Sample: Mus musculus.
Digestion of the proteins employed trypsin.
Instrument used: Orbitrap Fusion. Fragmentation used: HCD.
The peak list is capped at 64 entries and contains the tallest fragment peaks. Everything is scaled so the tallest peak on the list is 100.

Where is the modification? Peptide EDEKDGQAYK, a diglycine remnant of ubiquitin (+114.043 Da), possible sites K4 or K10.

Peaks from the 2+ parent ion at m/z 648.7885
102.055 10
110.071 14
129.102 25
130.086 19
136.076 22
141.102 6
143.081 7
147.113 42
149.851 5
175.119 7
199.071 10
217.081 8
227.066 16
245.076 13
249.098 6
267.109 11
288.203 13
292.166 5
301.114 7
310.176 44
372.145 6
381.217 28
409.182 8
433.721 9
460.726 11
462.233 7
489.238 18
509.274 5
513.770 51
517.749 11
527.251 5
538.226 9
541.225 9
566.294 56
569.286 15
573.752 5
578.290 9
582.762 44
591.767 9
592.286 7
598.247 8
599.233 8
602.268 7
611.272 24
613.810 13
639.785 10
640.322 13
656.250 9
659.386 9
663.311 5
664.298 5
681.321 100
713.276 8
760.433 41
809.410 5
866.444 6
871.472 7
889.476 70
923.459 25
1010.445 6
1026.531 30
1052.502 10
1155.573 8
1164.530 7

ion(s): y2 at 310.176, y5 at 566.294 and y6 at 681.321 | fits: K4 | does not fit: K10. So it is K4: EDEK(gg)DGQAYK.

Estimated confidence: almost certain
Assigned peaks: 102.055 -> a1, 129.102 -> y1-H2O, 130.086 -> y1-NH3, 136.076 -> imm(Y), 147.113 -> y1, 217.081 -> a2, 227.066 -> b2-H2O, 245.076 -> b2, 292.166 -> y2-H2O, 301.114 -> internal DGQ, 310.176 -> y2, 381.217 -> y3, 462.233 -> y7²⁺, 509.274 -> y4, 517.749 -> y8-H2O²⁺, 566.294 -> y5, 598.247 -> b4-H2O, 599.233 -> b4-NH3, 639.785 -> parent-H2O²⁺, 663.311 -> y6-H2O, 664.298 -> y6-NH3, 681.321 -> y6, 713.276 -> b5-H2O, 923.459 -> y7, 1052.502 -> y8